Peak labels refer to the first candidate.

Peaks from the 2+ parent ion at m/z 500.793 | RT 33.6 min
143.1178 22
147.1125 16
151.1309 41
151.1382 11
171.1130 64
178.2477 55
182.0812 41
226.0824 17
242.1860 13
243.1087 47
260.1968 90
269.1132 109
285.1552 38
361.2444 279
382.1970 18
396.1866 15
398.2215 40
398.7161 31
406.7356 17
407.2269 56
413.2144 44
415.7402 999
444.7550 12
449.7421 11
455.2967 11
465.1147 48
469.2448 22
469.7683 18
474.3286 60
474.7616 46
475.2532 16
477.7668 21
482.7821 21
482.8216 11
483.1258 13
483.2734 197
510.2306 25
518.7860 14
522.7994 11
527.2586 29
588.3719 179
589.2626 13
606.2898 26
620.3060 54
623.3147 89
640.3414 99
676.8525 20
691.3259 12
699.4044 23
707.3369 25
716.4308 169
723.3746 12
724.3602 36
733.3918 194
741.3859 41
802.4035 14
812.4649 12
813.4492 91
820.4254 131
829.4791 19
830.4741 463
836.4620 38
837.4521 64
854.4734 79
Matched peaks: 147.1125 -> y1, 260.1968 -> y2, 361.2444 -> y3, 474.3286 -> y4, 588.3719 -> y5, 716.4308 -> y6, 830.4741 -> y7, 415.7402 -> y7²⁺, 171.1130 -> b2, 285.1552 -> b3, 413.2144 -> b4, 527.2586 -> b5, 640.3414 -> b6, 741.3859 -> b7, 854.4734 -> b8, 242.1860 -> y2-H2O, 699.4044 -> y6-NH3, 812.4649 -> y7-H2O, 813.4492 -> y7-NH3, 406.7356 -> y7-H2O²⁺, 407.2269 -> y7-NH3²⁺, 396.1866 -> b4-NH3, 510.2306 -> b5-NH3, 623.3147 -> b6-NH3, 723.3746 -> b7-H2O, 724.3602 -> b7-NH3, 836.4620 -> b8-H2O, 837.4521 -> b8-NH3, 143.1178 -> a2, 243.1087 -> internal NQ
Sequence: GLNQNLTLK 99%
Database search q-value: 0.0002; Protein: Nesprin-1 (SYNE1, Q8NF91); Protein's organism: Homo sapiens; Observed mass: 999.571 Da; Stretches of unproven order: G1-L2

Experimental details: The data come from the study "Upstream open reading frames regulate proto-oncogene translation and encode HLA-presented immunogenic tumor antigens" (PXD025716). The sample was sourced from Homo sapiens. Sample details: material: CD34-enriched hematopoietic progenitor cells from mobilized blood; clinical group: benign (no hematological malignancy); extract: HLA class I peptides (W6/32 immunoaffinity); method: nano-LC-MS/MS, Orbitrap Fusion Lumos, CID, positive. The peptides were not produced by a protease digestion step. Fragmented by CID.